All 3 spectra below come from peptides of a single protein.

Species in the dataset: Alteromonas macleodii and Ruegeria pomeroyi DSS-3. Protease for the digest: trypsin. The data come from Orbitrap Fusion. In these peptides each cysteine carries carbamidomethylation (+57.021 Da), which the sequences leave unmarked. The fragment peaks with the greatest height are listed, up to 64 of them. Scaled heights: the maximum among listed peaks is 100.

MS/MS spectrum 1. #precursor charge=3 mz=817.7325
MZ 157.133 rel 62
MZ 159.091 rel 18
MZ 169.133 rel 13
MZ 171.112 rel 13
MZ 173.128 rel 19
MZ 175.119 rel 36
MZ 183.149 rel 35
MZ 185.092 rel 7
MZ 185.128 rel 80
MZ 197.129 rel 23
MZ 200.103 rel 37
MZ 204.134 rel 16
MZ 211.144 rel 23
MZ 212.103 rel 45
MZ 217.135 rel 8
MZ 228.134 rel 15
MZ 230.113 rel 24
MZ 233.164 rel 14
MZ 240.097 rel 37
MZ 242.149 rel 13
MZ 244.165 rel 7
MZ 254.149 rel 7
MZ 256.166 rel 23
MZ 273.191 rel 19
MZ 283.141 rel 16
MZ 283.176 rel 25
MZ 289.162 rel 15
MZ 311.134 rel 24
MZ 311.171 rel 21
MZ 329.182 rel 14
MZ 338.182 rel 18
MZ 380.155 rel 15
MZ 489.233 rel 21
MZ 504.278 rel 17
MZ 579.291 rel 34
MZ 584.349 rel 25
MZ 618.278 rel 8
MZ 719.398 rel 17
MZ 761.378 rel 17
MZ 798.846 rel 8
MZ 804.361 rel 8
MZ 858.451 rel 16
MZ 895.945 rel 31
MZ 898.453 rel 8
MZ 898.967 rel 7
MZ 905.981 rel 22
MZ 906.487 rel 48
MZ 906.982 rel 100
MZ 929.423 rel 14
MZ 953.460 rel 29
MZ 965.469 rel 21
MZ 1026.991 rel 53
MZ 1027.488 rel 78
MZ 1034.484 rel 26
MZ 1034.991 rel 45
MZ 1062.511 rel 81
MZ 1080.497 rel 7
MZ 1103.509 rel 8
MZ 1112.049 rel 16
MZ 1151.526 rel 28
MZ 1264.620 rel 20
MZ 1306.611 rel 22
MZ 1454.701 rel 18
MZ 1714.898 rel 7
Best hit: ALAQPIYDEWLADMDSKGKDGK [almost certain, 99%]
What each peak is: 185.13 [b2], 157.13 [a2], 1034.99 [y18²⁺ 13C], 1151.53 [y11], 1034.48 [y18²⁺], 256.17 [b3], 489.23 [internal PIYD], 965.47 [y9], 1264.62 [y12], 159.09 [W immonium], 719.40 [y7], 504.28 [y5], 204.13 [y2], 929.42 [y16²⁺], 618.28 [internal PIYDE], 1080.50 [y10]

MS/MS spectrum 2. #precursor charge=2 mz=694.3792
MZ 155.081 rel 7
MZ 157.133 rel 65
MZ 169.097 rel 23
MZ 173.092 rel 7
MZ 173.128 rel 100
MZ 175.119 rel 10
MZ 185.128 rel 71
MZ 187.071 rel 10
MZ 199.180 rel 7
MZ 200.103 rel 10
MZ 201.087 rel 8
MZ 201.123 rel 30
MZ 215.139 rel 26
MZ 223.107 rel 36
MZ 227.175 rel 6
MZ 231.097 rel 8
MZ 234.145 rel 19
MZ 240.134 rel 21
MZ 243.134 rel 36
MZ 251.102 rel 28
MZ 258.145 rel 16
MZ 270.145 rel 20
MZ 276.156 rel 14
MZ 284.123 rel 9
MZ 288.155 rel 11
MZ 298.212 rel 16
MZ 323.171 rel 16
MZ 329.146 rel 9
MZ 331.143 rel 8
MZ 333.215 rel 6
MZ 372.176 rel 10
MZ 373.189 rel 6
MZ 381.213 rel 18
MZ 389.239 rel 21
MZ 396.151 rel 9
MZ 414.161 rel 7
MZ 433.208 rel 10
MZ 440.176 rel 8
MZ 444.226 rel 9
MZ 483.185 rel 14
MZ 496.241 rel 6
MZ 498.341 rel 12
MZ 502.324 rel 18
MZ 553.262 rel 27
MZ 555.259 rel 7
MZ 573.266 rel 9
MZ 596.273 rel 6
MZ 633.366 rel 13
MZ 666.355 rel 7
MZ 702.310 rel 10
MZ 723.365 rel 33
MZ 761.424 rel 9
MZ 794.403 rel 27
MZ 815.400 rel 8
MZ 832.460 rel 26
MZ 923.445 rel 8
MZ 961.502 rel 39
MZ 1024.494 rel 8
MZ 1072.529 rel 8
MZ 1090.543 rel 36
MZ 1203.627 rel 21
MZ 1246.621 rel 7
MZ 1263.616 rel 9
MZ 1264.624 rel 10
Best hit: ALLEEAQMLIEK [almost certain, 99%]
What each peak is: 185.13 [b2], 157.13 [a2], 961.50 [y8], 1090.54 [y9], 832.46 [y7], 389.24 [y3], 1203.63 [y10], 502.32 [y4], 381.21 [y6²⁺], 298.21 [b3], 258.15 [y2-H2O], 276.16 [y2], 633.37 [y5], 372.18 [internal LEE], 329.15 [internal EAQ], 444.23 [internal AQML], 761.42 [y6], 1072.53 [y9-H2O], 331.14 [internal AQM], 373.19 [internal QML]
Probable second peptide in the scan: SISYYSIPAATEAGLGDFSK, 3+, precursor 693.01. Ions: 201.12 [b2], 234.15 [y2], 288.16 [b3], 496.24 [y4], 553.26 [y5], 723.37 [y7], 794.40 [y8], 923.45 [y9], 1024.49 [y10], 1263.62 [y13]

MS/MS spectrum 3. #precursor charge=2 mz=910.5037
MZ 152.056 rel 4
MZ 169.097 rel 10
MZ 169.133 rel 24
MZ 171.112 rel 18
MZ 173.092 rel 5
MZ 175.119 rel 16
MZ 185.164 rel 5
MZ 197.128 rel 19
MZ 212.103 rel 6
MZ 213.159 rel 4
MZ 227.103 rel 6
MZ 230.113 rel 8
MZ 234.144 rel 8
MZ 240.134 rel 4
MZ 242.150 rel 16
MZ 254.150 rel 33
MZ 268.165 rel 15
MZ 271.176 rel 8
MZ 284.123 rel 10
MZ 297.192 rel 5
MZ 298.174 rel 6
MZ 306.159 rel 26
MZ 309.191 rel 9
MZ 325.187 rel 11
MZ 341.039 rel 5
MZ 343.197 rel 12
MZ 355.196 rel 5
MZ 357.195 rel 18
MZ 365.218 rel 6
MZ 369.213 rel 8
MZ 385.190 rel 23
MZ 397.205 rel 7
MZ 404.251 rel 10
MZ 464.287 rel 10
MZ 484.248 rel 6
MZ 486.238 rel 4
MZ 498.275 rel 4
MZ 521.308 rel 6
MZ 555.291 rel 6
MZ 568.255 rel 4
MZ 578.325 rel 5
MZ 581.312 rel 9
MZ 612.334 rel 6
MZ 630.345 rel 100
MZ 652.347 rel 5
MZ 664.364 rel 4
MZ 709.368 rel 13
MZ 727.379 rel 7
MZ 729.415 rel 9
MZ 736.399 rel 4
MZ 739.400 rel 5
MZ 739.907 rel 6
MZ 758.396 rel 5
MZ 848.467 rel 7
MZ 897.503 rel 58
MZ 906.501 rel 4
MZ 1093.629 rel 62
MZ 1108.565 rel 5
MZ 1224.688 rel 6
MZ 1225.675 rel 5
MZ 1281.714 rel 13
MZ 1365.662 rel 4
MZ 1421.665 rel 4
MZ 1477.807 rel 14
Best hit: LGATPVGMPVPAVPEGLSK [almost certain, 99%]
What each peak is: 630.35 [y6], 1093.63 [y11], 897.50 [y9], 254.15 [internal PVG], 169.13 [internal PV-CO], 385.19 [internal PVGM], 197.13 [internal PV], 171.11 [b2], 242.15 [b3], 268.17 [internal VPA], 1477.81 [y15], 709.37 [b8-H2O], 343.20 [b4], 325.19 [b4-H2O], 464.29 [internal PVPAV], 169.10 [internal PA], 284.12 [internal PEG], 404.25 [y4], 729.42 [y7], 581.31 [internal PVGMPV], 230.11 [internal GAT], 369.21 [internal ATPV], 234.14 [y2], 727.38 [b8], 397.21 [internal AVPE], 227.10 [internal PE], 739.91 [y15²⁺ 13C], 521.31 [b6-H2O], 365.22 [internal PVPA], 212.10 [internal GAT-H2O], 612.33 [y6-H2O], 298.17 [internal TPV], 355.20 [internal TPVG], 739.40 [y15²⁺], 578.33 [b7-H2O], 173.09 [internal AT]

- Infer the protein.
  TRAP dicarboxylate transporter, DctP subunit (SPO3693, Q5LM71, Ruegeria pomeroyi).

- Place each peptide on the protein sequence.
  LGATPVGMPVPAVPEGLSK (203-221), ALAQPIYDEWLADMDSKGKDGK (326-347), ALLEEAQMLIEK (348-359).

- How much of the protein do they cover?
  Of 366 residues, they cover 53 (14%).